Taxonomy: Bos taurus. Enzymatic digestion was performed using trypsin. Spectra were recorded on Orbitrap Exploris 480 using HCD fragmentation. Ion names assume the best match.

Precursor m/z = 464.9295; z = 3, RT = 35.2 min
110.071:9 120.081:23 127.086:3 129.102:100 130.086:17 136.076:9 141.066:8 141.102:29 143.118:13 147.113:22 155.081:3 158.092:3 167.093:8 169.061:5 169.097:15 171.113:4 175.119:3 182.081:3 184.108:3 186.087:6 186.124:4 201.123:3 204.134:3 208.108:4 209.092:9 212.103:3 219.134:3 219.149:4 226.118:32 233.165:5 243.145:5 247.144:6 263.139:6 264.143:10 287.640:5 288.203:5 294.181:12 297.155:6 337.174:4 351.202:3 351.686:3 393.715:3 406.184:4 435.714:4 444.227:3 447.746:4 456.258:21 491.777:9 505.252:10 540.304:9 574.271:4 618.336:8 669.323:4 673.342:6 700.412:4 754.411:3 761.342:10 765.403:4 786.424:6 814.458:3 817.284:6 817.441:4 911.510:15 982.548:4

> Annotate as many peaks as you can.
147.113  y1
294.181  y2
204.134  y3 2+
700.412  y5
814.458  y6
911.510  y7
456.258  y7 2+
982.548  y8
491.777  y8 2+
540.304  y9 2+
186.087  b2
444.227  b8 2+
129.102  y1-H2O
130.086  y1-NH3
447.746  y7-NH3 2+
169.061  b2-NH3
297.155  b3-NH3
435.714  b8-NH3 2+
158.092  a2
406.184  int. PNH[+57.0215]
505.252  int. PNH[+57.0215]V
574.271  int. PAPNH[+57.0215]
618.336  int. PNH[+57.0215]VI
673.342  int. PAPNH[+57.0215]V
765.403  int. PNH[+57.0215]VIF
110.071  imm(H)
120.081  imm(F)

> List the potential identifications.
1. ANKPAPNH[+57.0215]VIFK (good)

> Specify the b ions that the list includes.
b2 and b8.

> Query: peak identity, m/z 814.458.
The annotation at m/z 814.458 is y6, which stands for the last 6 residues (NHVIFK), charge 1+.

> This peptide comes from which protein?
S-arrestin (SAG, P08168), residues 3 to 14.

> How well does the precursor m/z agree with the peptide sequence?
The error is -0.5 ppm relative to the theoretical m/z of 464.9297.